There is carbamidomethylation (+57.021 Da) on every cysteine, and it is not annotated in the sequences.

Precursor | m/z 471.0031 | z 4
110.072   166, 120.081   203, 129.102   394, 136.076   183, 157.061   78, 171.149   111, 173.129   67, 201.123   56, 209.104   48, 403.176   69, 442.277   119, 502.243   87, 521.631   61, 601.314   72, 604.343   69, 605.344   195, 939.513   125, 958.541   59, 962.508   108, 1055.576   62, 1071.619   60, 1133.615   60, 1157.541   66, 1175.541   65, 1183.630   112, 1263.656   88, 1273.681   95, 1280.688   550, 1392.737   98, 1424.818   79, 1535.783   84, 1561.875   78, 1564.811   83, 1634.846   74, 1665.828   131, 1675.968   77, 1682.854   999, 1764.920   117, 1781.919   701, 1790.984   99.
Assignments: 1183.630 [y10] | 1280.688 [y11 +P] | 1682.854 [y14 +MRD] | 1781.919 [y15 +V] | 601.314 [b5] | 1055.576 [b9] | 1263.656 [y11-NH3] | 1665.828 [y14-NH3] | 1764.920 [y15-NH3] | 171.149 [a2] | 403.176 [internal-MRD] | 502.243 [internal-VMRD] | 120.081 [Imm-F]
What it could be:
#1 VVMRDPQTKRSRGFGF	fairly high
Mods: none; Elemental formula: C82H133N27O22S; Monoisotopic mass: 1879.9839 Da; Intensity explained: 55%; Backbone bonds with an ion: 5 of 15; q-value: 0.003; Stretches of unproven order: M3-D5, Q7-K9, R10-F16

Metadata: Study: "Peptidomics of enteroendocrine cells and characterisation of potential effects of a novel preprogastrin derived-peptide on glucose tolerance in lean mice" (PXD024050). The biological source of the sample is Mus musculus. The spectra come from peptides that were not subjected to protease digestion. The peptides were measured on Q Exactive.